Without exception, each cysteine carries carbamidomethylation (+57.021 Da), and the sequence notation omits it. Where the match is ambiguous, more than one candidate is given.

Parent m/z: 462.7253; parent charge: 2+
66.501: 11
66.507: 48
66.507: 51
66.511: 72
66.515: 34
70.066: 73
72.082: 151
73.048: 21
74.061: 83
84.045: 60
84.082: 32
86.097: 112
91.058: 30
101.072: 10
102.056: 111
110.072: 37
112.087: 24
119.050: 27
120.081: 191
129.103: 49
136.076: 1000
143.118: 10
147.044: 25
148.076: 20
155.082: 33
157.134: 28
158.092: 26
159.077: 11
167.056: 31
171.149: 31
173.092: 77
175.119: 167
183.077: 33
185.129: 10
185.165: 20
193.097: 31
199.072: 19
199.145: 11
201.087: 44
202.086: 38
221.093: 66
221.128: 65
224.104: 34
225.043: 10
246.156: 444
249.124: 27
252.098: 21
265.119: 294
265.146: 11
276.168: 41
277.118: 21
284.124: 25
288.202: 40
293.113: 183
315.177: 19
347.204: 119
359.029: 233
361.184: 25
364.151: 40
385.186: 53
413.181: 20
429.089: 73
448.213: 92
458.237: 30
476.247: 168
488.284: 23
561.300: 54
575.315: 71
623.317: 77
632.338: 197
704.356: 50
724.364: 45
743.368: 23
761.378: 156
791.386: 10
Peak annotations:
175.119 y1+
276.168 y2+
347.204 y3+
476.247 y4+
623.317 y5+
724.364 y6+
201.087 b2+
158.092 y1-NH3+
458.237 y4-H2O+
183.077 b2-H2O+
284.124 b3-H2O+
102.056 a1+
173.092 a2+
74.061 imm. T
84.045 imm. E-H2O
112.087 imm. R-NH3
120.081 imm. F
Assignment: EATFEATR
Chance of being right: 99%
Modified residues: none | Share of listed intensity explained: 23% | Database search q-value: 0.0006 | Source protein: FAD/NAD(P)-binding domain-containing protein (MXAN_0181, Q1DFV9) | Protein positions: 274-281 | Order not fixed by the main ion series: E1-A2

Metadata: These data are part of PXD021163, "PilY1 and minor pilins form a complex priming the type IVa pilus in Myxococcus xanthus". Origin (species): Myxococcus xanthus DK 1622. Sample details: strain: DK1622 derivative. Protease for the digest: trypsin. The data come from Q Exactive.